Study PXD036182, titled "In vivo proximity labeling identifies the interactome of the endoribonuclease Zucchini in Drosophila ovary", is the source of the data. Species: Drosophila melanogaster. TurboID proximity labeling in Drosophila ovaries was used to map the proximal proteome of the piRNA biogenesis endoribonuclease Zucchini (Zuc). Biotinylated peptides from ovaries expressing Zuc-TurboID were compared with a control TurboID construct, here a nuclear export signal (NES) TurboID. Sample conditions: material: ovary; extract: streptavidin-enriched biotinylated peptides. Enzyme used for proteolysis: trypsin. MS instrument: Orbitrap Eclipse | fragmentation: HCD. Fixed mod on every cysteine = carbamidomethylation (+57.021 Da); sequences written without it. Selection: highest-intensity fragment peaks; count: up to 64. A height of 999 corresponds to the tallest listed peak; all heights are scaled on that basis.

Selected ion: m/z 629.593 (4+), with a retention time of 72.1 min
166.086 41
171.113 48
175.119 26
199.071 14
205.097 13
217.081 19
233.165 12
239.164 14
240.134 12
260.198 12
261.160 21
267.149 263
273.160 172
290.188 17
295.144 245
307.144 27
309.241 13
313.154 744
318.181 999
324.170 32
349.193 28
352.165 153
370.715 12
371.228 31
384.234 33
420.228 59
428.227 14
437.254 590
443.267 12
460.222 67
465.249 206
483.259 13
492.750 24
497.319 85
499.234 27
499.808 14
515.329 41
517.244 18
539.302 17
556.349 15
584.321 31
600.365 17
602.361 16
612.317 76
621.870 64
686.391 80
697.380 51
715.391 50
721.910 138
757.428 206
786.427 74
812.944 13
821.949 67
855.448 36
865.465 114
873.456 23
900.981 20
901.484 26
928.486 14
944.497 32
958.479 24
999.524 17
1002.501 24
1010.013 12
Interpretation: RQVLMSASEAAEMILRVDNIIR
Conf.: 99%
Mods: none
Chemical formula: C106H187N33O33S2
Monoisotopic mass: 2514.3410 Da
Intensity explained: 24%
Backbone bonds with an ion: 15 of 21
Stretches of unproven order: R1-V3, R16-D18, N19-I21
Assignments: 175.12 (y1), 349.19 (b6-H2O(2+)), 384.23 (b3), 428.23 (b8-H2O(2+)), 443.27 (y7(2+)), 492.75 (b9-H2O(2+)), 497.32 (b4), 499.81 (y8(2+)), 515.33 (y4), 556.35 (y9(2+)), 621.87 (y10(2+)), 686.39 (y11(2+)), 697.38 (b6-H2O), 715.39 (b6), 721.91 (y12(2+)), 757.43 (y13(2+)), 786.43 (b7), 812.94 (y14-H2O(2+)), 821.95 (y14(2+)), 855.45 (b8-H2O), 865.47 (y15(2+)), 873.46 (b8), 900.98 (y16(2+)), 901.48 (y16(2+) isotope), 944.50 (y17(2+)), 1002.50 (b9), 1010.01 (y18(2+))